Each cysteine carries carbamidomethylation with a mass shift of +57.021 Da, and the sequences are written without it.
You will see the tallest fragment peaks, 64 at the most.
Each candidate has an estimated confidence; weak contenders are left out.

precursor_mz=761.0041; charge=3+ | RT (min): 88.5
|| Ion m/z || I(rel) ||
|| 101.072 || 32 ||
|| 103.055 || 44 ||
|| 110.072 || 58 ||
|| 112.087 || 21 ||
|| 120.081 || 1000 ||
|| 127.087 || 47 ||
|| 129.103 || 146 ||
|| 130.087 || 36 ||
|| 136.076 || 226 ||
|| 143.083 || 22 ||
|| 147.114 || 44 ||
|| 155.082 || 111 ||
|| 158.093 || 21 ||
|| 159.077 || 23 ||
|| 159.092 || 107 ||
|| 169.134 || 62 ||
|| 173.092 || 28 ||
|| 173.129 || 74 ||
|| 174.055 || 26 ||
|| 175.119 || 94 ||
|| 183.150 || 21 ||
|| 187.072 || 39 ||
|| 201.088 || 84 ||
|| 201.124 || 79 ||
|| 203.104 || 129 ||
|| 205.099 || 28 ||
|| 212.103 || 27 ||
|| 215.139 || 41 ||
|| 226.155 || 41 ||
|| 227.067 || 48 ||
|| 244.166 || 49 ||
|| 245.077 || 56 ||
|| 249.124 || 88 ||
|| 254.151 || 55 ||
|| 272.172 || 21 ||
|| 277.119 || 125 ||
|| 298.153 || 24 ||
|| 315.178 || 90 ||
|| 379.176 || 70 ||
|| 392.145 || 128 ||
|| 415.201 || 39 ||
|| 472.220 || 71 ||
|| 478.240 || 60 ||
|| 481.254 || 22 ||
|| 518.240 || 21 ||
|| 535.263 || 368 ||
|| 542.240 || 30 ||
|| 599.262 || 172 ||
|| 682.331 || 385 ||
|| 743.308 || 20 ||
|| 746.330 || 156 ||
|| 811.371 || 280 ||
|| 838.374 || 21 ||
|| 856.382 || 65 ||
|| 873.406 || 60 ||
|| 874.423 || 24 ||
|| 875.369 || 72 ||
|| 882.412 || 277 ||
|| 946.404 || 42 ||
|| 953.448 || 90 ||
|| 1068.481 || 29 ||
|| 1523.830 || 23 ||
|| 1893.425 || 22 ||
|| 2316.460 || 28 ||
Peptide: GPVW[Dioxidation]SNSLFEDAAEFGYGM[Oxidation]R - highly likely
Modified residues: dioxidation on W4 and oxidation on M19; Error: +4.9 ppm; Intensity explained: 84%; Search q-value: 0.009; Residues whose order the peaks leave open: G1-P2, S5-L8, F9-A12, G18-M19
Identified fragments: 112.087: immonium R-17, 120.081: immonium F, 127.087: a2, 136.076: immonium Y, 143.083: int AA, 155.082: b2, 158.093: y1-17, 159.077: int DA-28, 159.092: immonium W, 173.092: int AE-28, 173.129: int SL-28, 175.119: y1, 187.072: int DA, 201.088: int AE, 201.124: int SL, 205.099: int FG, 226.155: a3, 227.067: int ED-18, 245.077: int ED, 249.124: int FE-28, 254.151: b3, 277.119: int FE, 315.178: y3-64, 379.176: y3, 392.145: int FED, 415.201: int PVW[Dioxidation], 472.220: b4, 478.240: y4-64, 535.263: y5-64, 542.240: y4, 599.262: y5, 682.331: y6-64, 743.308: b7-17, 746.330: y6, 811.371: y7-64, 856.382: b8-17, 873.406: b8, 875.369: y7, 882.412: y8-64, 946.404: y8, 953.448: y9-64, 1068.481: y10-64

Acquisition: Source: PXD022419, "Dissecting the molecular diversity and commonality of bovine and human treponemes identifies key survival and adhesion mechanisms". Sample details: organism: Treponema sp. T19; material: cell pellet. Protein cleavage by trypsin. Mass spectrometer used: Q Exactive.